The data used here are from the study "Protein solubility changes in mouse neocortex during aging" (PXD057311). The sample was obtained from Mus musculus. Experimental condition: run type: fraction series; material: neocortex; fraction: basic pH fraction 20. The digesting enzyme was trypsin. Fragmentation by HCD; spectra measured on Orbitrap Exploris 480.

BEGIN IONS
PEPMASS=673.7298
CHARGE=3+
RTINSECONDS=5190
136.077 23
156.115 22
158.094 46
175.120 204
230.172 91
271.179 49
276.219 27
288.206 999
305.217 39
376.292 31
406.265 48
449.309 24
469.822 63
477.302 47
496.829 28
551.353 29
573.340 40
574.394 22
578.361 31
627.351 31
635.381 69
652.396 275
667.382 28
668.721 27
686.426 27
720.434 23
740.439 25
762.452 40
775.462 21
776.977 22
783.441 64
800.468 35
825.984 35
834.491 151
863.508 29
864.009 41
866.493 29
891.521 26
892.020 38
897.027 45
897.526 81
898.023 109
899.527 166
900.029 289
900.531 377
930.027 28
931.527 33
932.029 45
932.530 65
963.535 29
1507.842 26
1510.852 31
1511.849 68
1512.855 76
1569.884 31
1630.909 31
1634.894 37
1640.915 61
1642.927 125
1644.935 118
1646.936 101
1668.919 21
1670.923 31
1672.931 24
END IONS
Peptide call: (tmtpro)-TAM(ox)K(tmtpro)YNLGLDLR
Probability correct: 99%
Runners-up: none
Calculated monoisotopic mass: 2018.1480 Da
Precursor error: +9.7 ppm
Bonds covered: 8 of 11
From protein: Glutamate dehydrogenase 1, mitochondrial (Glud1, P26443)
Location: 524-535
Organism: Mus musculus
Neutral mass: 2018.168 Da
Order not shown by the fragments: M3-K4, G8-D10
Peaks accounted for: 288.206 [y2] | 652.396 [prec-CH4SO^3+] | 175.120 [y1] | 783.441 [y7-NH3] | 271.179 [y2-NH3] | 406.265 [b1] | 477.302 [b2] | 158.094 [y1-NH3] | 573.340 [y5] | 305.217 [intact tag] | 800.468 [y7] | 963.535 [y8] | 866.493 [b10^2+] | 667.382 [b6^2+] | 686.426 [y6] | 449.309 [a2] | 136.077 [Y immonium]